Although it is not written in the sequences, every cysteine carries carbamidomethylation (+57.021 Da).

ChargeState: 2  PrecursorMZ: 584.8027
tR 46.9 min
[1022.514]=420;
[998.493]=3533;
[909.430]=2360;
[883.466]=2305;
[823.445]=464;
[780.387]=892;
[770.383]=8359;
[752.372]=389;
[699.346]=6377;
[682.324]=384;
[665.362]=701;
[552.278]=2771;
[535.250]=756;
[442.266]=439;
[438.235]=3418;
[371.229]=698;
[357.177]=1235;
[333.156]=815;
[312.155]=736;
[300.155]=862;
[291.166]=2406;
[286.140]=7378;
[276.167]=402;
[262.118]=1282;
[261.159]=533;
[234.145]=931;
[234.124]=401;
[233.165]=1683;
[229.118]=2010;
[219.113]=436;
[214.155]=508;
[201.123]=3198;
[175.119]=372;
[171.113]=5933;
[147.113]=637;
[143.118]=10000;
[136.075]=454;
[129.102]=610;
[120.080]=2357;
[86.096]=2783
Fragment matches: {"a2": 143.118, "y7": 770.383, "b3": 286.140, "y6": 699.346, "b2": 171.113, "y9": 998.493, "y4": 438.235, "internal-LD-CO": 201.123, "imm L/I": 86.096, "y5": 552.278, "y3": 291.166, "imm F": 120.080, "y8": 883.466, "internal-LD": 229.118, "internal-FN": 262.118, "y2": 234.145, "internal-DLA": 300.155, "internal-AFN": 333.156, "y5-NH3": 535.250, "y1": 147.113, "y1-H2O": 129.102, "internal-AF": 219.113, "internal-FN-CO": 234.124, "y7-H2O": 752.372, "y6-NH3": 682.324}
Peptide candidates:
  GLDLAFNFGSK (very strong)
Elemental formula: C54H81N13O16
Precursor error: -1.3 ppm
Bonds covered: 9 of 10
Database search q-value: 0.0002
Observed mass: 1167.591 Da
Residues the ladder does not order: G1-L2

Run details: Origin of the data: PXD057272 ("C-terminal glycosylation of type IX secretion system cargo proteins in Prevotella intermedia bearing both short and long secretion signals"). The biological material was derived from Prevotella intermedia ATCC 25611 = DSM 20706. The sample: strain: ATCC 25611; medium: brain-heart infusion and tryptic soy broth with hemin, vitamin K and cysteine; time: 24 h growth. Protease used: trypsin. Measurements were performed with Orbitrap Fusion Lumos as the instrument.